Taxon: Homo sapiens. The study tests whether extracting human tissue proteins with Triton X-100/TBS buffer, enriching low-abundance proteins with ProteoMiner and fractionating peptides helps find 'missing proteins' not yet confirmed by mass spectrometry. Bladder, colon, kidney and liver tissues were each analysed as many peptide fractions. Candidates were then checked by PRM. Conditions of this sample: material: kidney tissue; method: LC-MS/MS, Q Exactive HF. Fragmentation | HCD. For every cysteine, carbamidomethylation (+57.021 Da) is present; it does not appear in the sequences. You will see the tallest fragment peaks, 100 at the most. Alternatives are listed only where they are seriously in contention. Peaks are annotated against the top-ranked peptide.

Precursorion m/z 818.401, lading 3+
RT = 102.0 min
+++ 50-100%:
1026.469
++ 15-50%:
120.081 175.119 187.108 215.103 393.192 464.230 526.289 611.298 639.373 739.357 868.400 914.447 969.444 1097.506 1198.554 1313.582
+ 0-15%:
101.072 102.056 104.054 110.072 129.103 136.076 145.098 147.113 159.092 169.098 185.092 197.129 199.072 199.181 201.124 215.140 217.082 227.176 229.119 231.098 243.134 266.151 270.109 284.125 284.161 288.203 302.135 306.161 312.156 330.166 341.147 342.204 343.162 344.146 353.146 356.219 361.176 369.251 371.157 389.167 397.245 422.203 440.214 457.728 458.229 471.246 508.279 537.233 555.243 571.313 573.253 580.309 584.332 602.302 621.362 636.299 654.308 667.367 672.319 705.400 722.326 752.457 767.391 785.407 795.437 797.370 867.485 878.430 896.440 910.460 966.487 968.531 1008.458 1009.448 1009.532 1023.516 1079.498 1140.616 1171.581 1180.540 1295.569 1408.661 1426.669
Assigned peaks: 101.072 imm Q | 102.056 imm E | 104.054 imm M | 120.081 imm F | 175.119 y1 | 185.092 int SP | 187.108 a2 | 199.072 int DT-H2O | 199.181 int IL-CO | 201.124 int LD-CO | 215.103 b2 | 215.140 int LE-CO | 217.082 int DT | 227.176 int IL | 229.119 int LD | 231.098 int TE | 243.134 int LE | 266.151 int PSV-H2O | 284.125 b3-H2O | 284.161 int PSV | 302.135 b3 | 306.161 y2 | 312.156 int LDT-H2O | 330.166 int LDT | 342.204 int VLE | 356.219 int LEI | 361.176 y6-H2O^2 | 371.157 b4-H2O | 389.167 b4 | 393.192 y3 | 397.245 int PSVL | 464.230 y4 | 471.246 int EILD | 526.289 int PSVLE | 555.243 b6-H2O | 573.253 b6 | 611.298 y5 | 639.373 int PSVLEI | 654.308 b7-H2O | 672.319 b7 | 722.326 y6-NH3 | 739.357 y6 | 767.391 b8-H2O | 785.407 b8 | 868.400 y7 | 896.440 b9-H2O | 914.447 b9 | 969.444 y8 | 1008.458 y9-H2O | 1009.448 y9-NH3 | 1026.469 y9 | 1079.498 y10-H2O | 1097.506 y10 | 1140.616 b11 | 1180.540 y11-H2O | 1198.554 y11 | 1295.569 y12-H2O | 1313.582 y12 | 1408.661 y13-H2O | 1426.669 y13
Proposed peptide: VDSSPSVLEILDTAGTEQFASMR (99%)
Modifications: none
Elemental formula: C104H169N27O39S
Theoretical neutral mass: 2452.1792 Da
Stretches of unproven order: V1-D2, P5-S6